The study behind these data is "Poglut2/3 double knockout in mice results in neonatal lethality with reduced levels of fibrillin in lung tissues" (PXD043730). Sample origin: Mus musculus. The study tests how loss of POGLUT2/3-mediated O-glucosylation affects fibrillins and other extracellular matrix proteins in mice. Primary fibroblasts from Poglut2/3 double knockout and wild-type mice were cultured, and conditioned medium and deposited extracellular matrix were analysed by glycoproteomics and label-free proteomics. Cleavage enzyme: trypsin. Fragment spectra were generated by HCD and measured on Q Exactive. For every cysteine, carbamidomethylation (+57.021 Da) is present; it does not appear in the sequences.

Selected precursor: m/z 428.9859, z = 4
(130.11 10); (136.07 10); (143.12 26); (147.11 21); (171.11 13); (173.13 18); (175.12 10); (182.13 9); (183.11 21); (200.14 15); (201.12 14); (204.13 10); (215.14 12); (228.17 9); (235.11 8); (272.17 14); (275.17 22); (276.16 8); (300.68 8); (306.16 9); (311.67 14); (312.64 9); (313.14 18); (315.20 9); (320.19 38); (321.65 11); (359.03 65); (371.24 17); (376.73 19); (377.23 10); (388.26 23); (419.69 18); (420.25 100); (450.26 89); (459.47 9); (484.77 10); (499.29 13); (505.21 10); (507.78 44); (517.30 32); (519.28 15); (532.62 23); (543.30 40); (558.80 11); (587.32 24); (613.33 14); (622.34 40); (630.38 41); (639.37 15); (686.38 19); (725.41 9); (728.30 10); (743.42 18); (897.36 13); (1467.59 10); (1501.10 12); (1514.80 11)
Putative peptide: VKNQGTADFLPNRPR [confident]
Elemental formula: C74H121N25O22; Error: +1.6 ppm; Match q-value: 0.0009; Protein match: Lysyl oxidase homolog 1 (Loxl1, P97873); Protein's organism: Mus musculus; Neutral mass: 1711.914 Da; Residues whose order the peaks leave open: V1-K2, N3-T6, P11-R13
Matched peaks:
175.12 y1 +R
272.17 y2 +P
639.37 y5 +PNR
320.19 y5++
376.73 y6++ +L
450.26 y7++ +F
507.78 y8++ +D
543.30 y9++ +A
228.17 b2 +VK
311.67 y5-NH3++
613.33 y11-H2O++
306.16 b6-NH3++
Probable second peptide in the scan: QVIELAGK/2 at m/z 429.26, with y1 147.11, y2 204.13, y3 275.17, y4 388.26, y5 517.30, y6 630.38